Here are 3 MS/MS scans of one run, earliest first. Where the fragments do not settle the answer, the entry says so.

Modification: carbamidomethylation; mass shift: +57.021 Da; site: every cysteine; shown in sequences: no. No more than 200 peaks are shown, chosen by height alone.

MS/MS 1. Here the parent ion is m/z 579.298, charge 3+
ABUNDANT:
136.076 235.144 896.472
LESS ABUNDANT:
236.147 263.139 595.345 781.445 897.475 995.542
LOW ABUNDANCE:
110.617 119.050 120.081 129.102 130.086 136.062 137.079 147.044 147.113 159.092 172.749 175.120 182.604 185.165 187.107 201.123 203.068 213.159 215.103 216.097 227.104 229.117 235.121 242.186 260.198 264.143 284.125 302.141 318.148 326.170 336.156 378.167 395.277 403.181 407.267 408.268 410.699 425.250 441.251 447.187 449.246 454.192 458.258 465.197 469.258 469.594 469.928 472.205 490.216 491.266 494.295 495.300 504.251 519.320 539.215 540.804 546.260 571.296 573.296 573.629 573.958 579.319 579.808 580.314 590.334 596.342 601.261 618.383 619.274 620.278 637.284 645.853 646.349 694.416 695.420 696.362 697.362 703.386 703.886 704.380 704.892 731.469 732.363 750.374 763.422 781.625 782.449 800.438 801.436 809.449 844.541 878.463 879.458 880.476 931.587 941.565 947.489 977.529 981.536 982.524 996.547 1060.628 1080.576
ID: QSDPEVVTALTHRPW, probability 0.90
Elemental formula: C77H118N22O24; Termini: one end was not made by the enzyme
Interpreted peaks: 458.258 = y3, 696.362 = y5, 809.449 = y6, 880.476 = y7, 981.536 = y8, 491.266 = y8^2+, 540.804 = y9^2+, 590.334 = y10^2+, 703.386 = y12^2+, 469.258 = y12^3+, 216.097 = b2, 645.853 = y11-18^2+, 539.215 = b5-18, 573.296 = precursor-18^3+, 159.092 = imm W, 469.594 = y12^3+ 13C, 469.928 = y12^3+ 13C2, 573.629 = precursor-18^3+ 13C, 573.958 = precursor-18^3+ 13C2, 646.349 = y11-18^2+ 13C, 697.362 = y5 13C, 703.886 = y12^2+ 13C

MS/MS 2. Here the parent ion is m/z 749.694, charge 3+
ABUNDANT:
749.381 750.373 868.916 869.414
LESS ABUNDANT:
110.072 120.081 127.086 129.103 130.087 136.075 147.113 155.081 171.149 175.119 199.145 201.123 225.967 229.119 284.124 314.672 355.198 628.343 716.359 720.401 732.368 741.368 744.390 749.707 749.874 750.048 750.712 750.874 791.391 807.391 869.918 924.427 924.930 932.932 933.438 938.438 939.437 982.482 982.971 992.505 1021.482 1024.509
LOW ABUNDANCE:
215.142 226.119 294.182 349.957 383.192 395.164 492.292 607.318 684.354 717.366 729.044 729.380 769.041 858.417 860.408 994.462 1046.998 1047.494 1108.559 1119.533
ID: no peptide assigned

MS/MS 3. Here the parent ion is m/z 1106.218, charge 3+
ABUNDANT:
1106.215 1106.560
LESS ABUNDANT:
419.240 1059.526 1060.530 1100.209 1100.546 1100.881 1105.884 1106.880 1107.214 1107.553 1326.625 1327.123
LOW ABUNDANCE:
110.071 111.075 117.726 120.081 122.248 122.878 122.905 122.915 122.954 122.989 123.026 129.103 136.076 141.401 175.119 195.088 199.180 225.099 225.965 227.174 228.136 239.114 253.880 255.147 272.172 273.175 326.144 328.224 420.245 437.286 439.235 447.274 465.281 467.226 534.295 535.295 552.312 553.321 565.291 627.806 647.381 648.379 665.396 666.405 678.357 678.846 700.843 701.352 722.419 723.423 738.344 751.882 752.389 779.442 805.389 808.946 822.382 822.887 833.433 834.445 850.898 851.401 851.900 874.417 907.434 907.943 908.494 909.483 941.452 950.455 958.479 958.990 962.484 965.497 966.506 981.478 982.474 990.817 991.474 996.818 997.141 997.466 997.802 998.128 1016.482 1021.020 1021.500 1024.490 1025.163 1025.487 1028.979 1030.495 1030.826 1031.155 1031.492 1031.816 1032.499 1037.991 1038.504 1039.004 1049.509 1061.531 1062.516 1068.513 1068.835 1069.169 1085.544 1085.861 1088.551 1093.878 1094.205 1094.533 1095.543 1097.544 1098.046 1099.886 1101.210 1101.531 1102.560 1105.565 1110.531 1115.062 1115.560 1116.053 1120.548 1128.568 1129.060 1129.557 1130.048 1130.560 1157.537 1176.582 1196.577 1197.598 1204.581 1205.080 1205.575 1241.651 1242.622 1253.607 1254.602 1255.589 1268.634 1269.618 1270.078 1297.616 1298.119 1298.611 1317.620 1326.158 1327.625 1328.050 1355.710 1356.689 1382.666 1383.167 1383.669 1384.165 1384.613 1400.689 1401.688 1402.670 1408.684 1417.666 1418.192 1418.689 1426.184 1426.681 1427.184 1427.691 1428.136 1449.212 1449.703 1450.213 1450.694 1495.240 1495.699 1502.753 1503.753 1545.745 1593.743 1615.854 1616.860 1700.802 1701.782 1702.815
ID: LLTHSLGGEGYLNFIGNEFGHPEWLDFPR with an M+1 precursor, probability 0.99
Elemental formula: C155H219N39O43
Interpreted peaks: 175.119 = y1, 272.172 = y2, 419.240 = y3, 833.433 = y6, 962.484 = y7, 1059.526 = y8, 1196.577 = y9, 1253.607 = y10, 1400.689 = y11, 700.843 = y11^2+, 822.382 = y13^2+, 1700.802 = y14, 850.898 = y14^2+, 907.434 = y15^2+, 1037.991 = y17^2+, 1094.533 = y18^2+, 1204.581 = y20^2+, 1297.616 = y22^2+, 1382.666 = y24^2+, 1426.184 = y25^2+, 1030.495 = y27^3+, 227.174 = b2, 328.224 = b3, 465.281 = b4, 552.312 = b5, 665.396 = b6, 722.419 = b7, 779.442 = b8, 908.494 = b9, 965.497 = b10, 1128.568 = b11, 1241.651 = b12, 1355.710 = b13, 678.357 = b13^2+, 1502.753 = b14, 751.882 = b14^2+, 1615.854 = b15, 958.479 = b18^2+, 1449.212 = b26^2+, 255.147 = y2-17, 1028.979 = y17-18^2+, 1085.544 = y18-18^2+, 1317.620 = y23-17^2+, 1417.666 = y25-17^2+, 447.274 = b4-18, 534.295 = b5-18, 647.381 = b6-18, 1120.548 = b21-17^2+, 1326.158 = b24-18^2+, 1326.625 = b24-17^2+, 199.180 = a2, 437.286 = a4, 1099.886 = precursor-18^3+, 1100.209 = precursor-17^3+, 1105.884 = precursor^3+, 195.088 = int(GH), 225.099 = int(HS), 228.136 = int(LN), 239.114 = int(TH), 326.144 = int(THS), 110.071 = imm H, 120.081 = imm F, 136.076 = imm Y, 111.075 = imm H 13C, 273.175 = y2 13C, 420.245 = y3 13C, 535.295 = b5-18 13C, 648.379 = b6-18 13C, 723.423 = b7 13C, 752.389 = b14^2+ 13C, 822.887 = y13^2+ 13C, 851.401 = y14^2+ 13C, 851.900 = y14^2+ 13C2, 907.943 = y15^2+ 13C, 958.990 = b18^2+ 13C, 966.506 = b10 13C, 1030.826 = y27^3+ 13C, 1031.155 = y27^3+ 13C2, 1031.492 = y27^3+ 13C3, 1060.530 = y8 13C, 1061.531 = y8 13C2, 1100.546 = precursor-17^3+ 13C, 1100.881 = precursor-17^3+ 13C2, 1101.210 = precursor-17^3+ 13C3, 1106.215 = precursor^3+ 13C, 1205.080 = y20^2+ 13C, 1205.575 = y20^2+ 13C2, 1254.602 = y10 13C, 1298.119 = y22^2+ 13C, 1298.611 = y22^2+ 13C2, 1327.123 = b24-17^2+ 13C, 1327.625 = b24-17^2+ 13C2, 1383.167 = y24^2+ 13C, 1383.669 = y24^2+ 13C2, 1384.165 = y24^2+ 13C3, 1401.688 = y11 13C, 1426.681 = y25^2+ 13C, 1427.184 = y25^2+ 13C2, 1427.691 = y25^2+ 13C3, 1449.703 = b26^2+ 13C, 1450.213 = b26^2+ 13C2, 1503.753 = b14 13C, 1616.860 = b15 13C

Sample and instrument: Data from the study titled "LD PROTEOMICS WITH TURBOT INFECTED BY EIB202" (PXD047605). Taxon: Scophthalmus maximus. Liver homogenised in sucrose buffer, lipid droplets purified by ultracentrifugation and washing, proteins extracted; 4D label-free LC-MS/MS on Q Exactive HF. Sample conditions: material: liver lipid droplets; time: 48 hours post-injection; treatment: PBS injection (control). The enzyme used for digestion was trypsin. Precursors were fragmented using HCD; instrument: Q Exactive HF.